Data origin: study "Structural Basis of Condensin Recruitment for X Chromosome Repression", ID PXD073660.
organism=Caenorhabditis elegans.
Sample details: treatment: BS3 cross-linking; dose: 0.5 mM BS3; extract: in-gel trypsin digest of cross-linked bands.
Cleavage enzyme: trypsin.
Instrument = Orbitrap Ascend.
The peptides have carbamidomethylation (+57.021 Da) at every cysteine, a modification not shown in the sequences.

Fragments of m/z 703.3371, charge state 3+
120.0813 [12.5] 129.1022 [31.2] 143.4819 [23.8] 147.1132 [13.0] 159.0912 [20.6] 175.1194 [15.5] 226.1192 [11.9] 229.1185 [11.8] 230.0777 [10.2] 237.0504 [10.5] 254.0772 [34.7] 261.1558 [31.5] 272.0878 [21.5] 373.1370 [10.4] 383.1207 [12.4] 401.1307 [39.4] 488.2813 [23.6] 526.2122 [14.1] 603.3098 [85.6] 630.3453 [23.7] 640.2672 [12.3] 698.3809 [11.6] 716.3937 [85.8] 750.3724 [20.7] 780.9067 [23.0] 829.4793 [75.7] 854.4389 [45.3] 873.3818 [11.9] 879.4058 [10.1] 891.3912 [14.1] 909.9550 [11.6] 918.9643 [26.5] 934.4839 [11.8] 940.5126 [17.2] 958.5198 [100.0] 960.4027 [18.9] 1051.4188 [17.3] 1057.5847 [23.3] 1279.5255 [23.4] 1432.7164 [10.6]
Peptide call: [Acetyl]-NDEFKSQCVELIDNINK - 0.80
Measured neutral mass: 2106.989 Da
Peak identities: immonium F (120.0813); y1-H2O (129.1022); y1 (147.1132); internal-VE (229.1185); internal-DN (230.0777); b2-H2O (254.0772); y2 (261.1558); b2 (272.0878); a3 (373.1370); b3-H2O (383.1207); b3 (401.1307); y4 (488.2813); b8^2+ (526.2122); y5 (603.3098); b10^2+ (640.2672); y6-H2O (698.3809); y6 (716.3937); y13^2+ (780.9067); y7 (829.4793); y14^2+ (854.4389); b7-H2O (873.3818); b7 (891.3912); y15-H2O^2+ (909.9550); y15^2+ (918.9643); y8-H2O (940.5126); y8 (958.5198); b8 (1051.4188); y9 (1057.5847); b10 (1279.5255); y12 (1432.7164)